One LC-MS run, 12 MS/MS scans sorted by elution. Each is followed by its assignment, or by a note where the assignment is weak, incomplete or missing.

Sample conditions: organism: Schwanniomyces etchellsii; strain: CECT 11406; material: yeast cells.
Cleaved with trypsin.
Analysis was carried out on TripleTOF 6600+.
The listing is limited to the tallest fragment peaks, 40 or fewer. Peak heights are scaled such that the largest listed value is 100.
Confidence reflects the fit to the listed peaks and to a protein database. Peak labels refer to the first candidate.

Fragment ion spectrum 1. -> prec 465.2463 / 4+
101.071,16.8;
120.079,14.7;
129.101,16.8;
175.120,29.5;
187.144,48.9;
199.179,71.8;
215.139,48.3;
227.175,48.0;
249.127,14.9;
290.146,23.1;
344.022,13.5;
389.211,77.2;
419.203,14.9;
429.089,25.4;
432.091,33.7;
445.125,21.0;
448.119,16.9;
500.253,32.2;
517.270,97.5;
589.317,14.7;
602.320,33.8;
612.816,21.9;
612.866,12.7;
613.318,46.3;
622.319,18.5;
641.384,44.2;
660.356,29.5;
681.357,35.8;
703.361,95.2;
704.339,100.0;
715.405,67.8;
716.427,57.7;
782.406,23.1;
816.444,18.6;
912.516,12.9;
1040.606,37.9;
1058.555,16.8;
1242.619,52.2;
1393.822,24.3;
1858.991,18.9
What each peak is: [(101.071, "imm Q"), (120.079, "imm F"), (175.120, "y_1"), (290.146, "y_2"), (389.211, "y_3"), (500.253, "y_4-NH3"), (517.270, "y_4"), (612.816, "b_11-H2O++"), (703.361, "y_6"), (782.406, "y_7-H2O"), (1058.555, "b_9"), (1242.619, "b_11")]
Shortlist:
- TVHKYPQGFPSVQVDR (confidence 90%)

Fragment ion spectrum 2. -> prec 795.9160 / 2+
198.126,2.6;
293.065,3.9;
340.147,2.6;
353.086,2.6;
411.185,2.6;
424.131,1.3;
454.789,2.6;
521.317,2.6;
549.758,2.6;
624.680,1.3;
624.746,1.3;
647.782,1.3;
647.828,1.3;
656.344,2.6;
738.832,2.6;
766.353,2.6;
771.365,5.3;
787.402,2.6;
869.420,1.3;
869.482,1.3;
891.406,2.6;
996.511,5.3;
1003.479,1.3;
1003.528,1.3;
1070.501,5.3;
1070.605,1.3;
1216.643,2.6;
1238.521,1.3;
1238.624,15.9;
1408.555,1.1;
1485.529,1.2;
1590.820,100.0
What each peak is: [(521.317, "y_4"), (656.344, "b_6"), (771.365, "b_7"), (787.402, "precursor-NH3++"), (1070.501, "b_10"), (1590.820, "precursor")]
Shortlist:
- VVREGDDIADAFKR (confidence 60%)

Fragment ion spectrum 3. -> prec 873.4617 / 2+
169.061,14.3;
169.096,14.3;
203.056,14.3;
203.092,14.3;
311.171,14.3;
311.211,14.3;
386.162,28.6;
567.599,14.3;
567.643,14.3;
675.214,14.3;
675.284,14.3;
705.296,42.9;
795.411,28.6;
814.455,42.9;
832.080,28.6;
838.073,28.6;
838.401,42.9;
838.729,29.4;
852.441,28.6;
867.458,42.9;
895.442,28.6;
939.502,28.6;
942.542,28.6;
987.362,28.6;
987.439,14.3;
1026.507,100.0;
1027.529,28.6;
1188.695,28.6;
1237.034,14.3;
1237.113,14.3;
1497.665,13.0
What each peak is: [(705.296, "b_6"), (814.455, "y_7"), (942.542, "y_8"), (1188.695, "y_10")]
Shortlist:
- AYEGHFVKPGQIIMR (confidence 90%)

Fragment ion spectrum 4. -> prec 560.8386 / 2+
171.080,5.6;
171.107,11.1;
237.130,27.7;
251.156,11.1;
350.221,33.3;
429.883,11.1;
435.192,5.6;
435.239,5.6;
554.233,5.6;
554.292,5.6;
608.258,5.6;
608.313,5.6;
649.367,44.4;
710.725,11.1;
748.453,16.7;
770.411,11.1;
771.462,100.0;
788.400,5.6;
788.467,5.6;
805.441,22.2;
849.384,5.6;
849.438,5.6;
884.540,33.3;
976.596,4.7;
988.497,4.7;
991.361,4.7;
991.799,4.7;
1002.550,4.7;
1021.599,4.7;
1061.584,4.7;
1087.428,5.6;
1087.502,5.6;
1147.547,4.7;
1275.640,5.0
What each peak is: [(237.130, "b_2"), (350.221, "b_3"), (771.462, "y_7"), (884.540, "y_8"), (1021.599, "y_9")]
Shortlist:
- VHIPIETALK (confidence 90%)

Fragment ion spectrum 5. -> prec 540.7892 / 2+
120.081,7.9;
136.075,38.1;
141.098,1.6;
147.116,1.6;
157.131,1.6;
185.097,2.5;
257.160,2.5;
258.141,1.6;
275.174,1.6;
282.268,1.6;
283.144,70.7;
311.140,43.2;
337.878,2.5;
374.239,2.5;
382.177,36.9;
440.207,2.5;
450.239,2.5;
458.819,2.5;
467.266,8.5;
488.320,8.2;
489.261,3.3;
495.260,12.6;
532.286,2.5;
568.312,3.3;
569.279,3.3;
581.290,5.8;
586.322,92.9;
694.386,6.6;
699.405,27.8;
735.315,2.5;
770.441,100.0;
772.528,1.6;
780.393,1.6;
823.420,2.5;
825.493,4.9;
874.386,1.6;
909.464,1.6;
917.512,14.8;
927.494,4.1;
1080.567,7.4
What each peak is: [(120.081, "imm F"), (136.075, "imm Y"), (257.160, "y_2-H2O"), (275.174, "y_2"), (283.144, "a_2"), (311.140, "b_2"), (374.239, "y_3"), (382.177, "b_3"), (467.266, "a_4"), (495.260, "b_4"), (568.312, "y_5-H2O"), (586.322, "y_5"), (699.405, "y_6"), (770.441, "y_7"), (917.512, "y_8"), (1080.567, "precursor")]
Shortlist:
- YFAIPDVQK (confidence 99%)

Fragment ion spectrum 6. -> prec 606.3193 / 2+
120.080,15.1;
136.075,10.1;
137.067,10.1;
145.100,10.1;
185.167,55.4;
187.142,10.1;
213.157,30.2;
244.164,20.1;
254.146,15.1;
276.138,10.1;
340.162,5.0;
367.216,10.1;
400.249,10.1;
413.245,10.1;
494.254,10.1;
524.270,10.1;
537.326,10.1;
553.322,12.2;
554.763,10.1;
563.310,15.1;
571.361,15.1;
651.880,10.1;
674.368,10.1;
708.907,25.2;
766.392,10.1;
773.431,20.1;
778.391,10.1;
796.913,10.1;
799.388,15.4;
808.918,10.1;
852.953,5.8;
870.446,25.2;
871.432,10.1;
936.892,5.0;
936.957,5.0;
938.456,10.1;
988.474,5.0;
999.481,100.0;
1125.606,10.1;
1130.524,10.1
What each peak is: [(120.080, "imm F"), (185.167, "a_2"), (213.157, "b_2"), (413.245, "b_4"), (524.270, "y_4"), (799.388, "y_6"), (870.446, "y_7"), (999.481, "y_8")]
Shortlist:
- LVEAFQFTEK (confidence 90%)

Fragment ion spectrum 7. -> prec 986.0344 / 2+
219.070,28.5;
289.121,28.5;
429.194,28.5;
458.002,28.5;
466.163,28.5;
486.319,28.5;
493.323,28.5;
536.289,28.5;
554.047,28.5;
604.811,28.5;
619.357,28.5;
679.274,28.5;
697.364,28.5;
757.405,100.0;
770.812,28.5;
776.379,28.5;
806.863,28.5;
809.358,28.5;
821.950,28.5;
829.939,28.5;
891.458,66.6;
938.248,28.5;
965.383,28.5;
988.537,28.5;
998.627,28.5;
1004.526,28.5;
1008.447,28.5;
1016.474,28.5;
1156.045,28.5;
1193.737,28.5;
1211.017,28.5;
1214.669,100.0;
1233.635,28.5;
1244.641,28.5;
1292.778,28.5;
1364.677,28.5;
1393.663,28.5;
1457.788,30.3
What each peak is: [(679.274, "y_6"), (757.405, "b_7"), (891.458, "y_8"), (1004.526, "y_9"), (1193.737, "b_11"), (1214.669, "y_11"), (1292.778, "b_12"), (1457.788, "y_13")]
Shortlist:
- LISEAKDPIILVDAC[Carbamidomethyl]ASR (confidence 90%)

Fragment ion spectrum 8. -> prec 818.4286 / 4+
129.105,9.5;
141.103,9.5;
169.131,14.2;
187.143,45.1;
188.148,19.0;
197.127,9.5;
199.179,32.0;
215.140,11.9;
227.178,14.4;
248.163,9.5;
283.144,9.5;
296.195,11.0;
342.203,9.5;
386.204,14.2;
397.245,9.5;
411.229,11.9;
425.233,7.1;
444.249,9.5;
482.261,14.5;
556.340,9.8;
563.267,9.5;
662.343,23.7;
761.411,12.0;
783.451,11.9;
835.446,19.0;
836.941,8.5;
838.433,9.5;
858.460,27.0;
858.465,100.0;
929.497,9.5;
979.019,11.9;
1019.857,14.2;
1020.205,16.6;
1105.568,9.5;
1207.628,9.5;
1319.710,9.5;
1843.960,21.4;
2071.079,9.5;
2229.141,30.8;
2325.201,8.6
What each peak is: [(129.105, "y_1-H2O"), (187.143, "a_2"), (197.127, "b_2-H2O"), (215.140, "b_2"), (248.163, "y_2"), (342.203, "internal LLD"), (411.229, "internal PVVD"), (425.233, "b_4-H2O"), (482.261, "internal PVVDA"), (556.340, "b_5"), (563.267, "y_5"), (662.343, "y_6"), (761.411, "y_7"), (783.451, "b_7"), (858.460, "y_8"), (929.497, "y_9"), (1207.628, "y_24-NH3++"), (2325.201, "b_23-NH3")]
Shortlist:
- TLLDILNGKPVAATEEKSESASSAPVVDAETK (confidence 90%)

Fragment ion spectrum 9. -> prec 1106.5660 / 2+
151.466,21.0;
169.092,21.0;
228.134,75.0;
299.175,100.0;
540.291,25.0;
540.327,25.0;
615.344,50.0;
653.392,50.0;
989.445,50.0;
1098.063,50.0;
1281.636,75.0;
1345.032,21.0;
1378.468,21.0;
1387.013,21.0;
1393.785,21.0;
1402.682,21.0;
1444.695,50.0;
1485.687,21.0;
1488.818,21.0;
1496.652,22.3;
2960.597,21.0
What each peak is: [(228.134, "b_2"), (299.175, "b_3"), (653.392, "b_6"), (1098.063, "precursor-NH3++"), (1281.636, "y_12"), (1444.695, "y_13")]
Shortlist:
- INAIQLDYSSANEYVIAATR (confidence 90%)

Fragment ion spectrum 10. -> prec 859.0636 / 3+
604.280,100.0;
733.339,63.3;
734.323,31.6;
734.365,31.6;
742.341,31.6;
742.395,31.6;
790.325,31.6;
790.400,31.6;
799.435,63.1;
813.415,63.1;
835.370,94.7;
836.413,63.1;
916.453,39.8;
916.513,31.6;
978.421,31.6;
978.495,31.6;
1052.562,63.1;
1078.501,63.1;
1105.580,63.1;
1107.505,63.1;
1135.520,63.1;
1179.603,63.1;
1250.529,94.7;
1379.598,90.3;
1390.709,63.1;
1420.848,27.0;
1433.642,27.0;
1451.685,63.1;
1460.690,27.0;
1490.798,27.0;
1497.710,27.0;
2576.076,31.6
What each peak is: [(604.280, "y_4"), (733.339, "y_5"), (813.415, "b_9-H2O"), (978.495, "b_10"), (1078.501, "y_8"), (1135.520, "y_9"), (1250.529, "y_10"), (1379.598, "y_11"), (1497.710, "b_15")]
Shortlist:
- TNLGSLASSFFAEDGPFTEWQDR (confidence 90%)

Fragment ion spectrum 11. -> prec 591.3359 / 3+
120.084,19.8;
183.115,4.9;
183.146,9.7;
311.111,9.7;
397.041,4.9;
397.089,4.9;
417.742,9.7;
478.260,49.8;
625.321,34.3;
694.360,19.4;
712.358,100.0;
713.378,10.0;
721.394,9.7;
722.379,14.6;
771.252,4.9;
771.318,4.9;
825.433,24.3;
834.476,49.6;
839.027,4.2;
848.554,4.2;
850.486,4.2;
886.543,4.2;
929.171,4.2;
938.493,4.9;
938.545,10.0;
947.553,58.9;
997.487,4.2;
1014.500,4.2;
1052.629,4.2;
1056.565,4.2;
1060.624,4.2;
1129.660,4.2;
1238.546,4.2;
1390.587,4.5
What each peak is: [(183.146, "a_2"), (478.260, "y_4"), (625.321, "y_5"), (694.360, "y_6-H2O"), (712.358, "y_6"), (721.394, "b_7"), (825.433, "y_7"), (834.476, "b_8"), (938.545, "y_8"), (947.553, "b_9"), (1060.624, "b_10"), (1129.660, "b_11-H2O")]
Shortlist:
- LPPGIQDLILSFTTTR (confidence 90%)

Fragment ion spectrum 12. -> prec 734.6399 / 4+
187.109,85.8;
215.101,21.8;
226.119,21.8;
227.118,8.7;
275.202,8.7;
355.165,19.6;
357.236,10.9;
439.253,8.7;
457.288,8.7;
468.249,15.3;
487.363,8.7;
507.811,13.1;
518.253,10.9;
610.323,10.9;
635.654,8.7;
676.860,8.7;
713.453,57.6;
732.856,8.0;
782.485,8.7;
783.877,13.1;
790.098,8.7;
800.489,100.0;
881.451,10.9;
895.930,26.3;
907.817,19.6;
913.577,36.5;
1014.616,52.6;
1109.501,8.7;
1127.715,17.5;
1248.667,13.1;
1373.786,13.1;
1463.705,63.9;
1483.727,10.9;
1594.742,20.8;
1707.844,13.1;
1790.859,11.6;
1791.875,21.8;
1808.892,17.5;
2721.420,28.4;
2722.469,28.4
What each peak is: [(187.109, "a_2"), (215.101, "b_2"), (226.119, "internal PQ"), (275.202, "y_2"), (357.236, "y_6++"), (439.253, "internal PEVL"), (457.288, "y_8++"), (487.363, "y_4"), (507.811, "y_9++"), (713.453, "y_6"), (782.485, "y_7-H2O"), (800.489, "y_7"), (895.930, "b_16-H2O++"), (907.817, "y_24+++"), (913.577, "y_8"), (1014.616, "y_9"), (1127.715, "y_10"), (1248.667, "y_22++"), (1373.786, "y_12"), (1790.859, "b_16-H2O"), (1791.875, "b_16-H2O 13C"), (2721.420, "y_24")]
Shortlist:
- DVPQELSTELHAIEDMLTLSPEVLKK (confidence 90%)